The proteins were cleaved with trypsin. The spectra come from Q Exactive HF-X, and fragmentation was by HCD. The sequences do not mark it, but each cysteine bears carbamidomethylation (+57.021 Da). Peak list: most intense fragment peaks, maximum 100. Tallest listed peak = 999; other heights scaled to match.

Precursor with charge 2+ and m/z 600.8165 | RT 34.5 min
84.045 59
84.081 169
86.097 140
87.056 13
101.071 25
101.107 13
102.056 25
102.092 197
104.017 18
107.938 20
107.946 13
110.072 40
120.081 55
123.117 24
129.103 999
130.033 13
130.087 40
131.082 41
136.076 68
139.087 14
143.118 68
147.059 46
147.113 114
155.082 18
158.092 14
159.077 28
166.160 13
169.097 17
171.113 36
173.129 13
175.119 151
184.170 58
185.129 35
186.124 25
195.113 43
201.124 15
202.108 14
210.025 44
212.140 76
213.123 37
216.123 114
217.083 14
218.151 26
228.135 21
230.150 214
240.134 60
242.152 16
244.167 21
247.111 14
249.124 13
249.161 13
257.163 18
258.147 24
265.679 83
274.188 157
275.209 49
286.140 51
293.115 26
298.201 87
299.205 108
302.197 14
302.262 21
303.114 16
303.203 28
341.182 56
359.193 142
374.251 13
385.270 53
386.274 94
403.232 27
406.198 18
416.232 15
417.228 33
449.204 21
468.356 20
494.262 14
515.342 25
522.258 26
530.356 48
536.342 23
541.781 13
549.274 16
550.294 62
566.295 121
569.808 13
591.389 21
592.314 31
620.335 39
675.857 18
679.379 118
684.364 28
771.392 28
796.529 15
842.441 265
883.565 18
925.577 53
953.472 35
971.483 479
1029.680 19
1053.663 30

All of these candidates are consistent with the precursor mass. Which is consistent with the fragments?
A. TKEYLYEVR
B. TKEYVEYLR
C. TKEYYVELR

A; TKEYLYEVR.

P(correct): 99%
Annotated peaks: 175.12: y1; 274.19: y2; 403.23: y3; 566.30: y4; 679.38: y5; 842.44: y6; 971.48: y7; 550.29: y8++; 230.15: b2; 359.19: b3; 522.26: b4; 158.09: y1-NH3; 257.16: y2-NH3; 953.47: y7-H2O; 541.78: y8-NH3++; 212.14: b2-H2O; 213.12: b2-NH3; 341.18: b3-H2O; 494.26: a4; 406.20: int. EYL; 84.05: imm E-H2O; 84.08: imm K-NH3; 86.10: imm L/I; 101.11: imm K; 102.06: imm E; 136.08: imm Y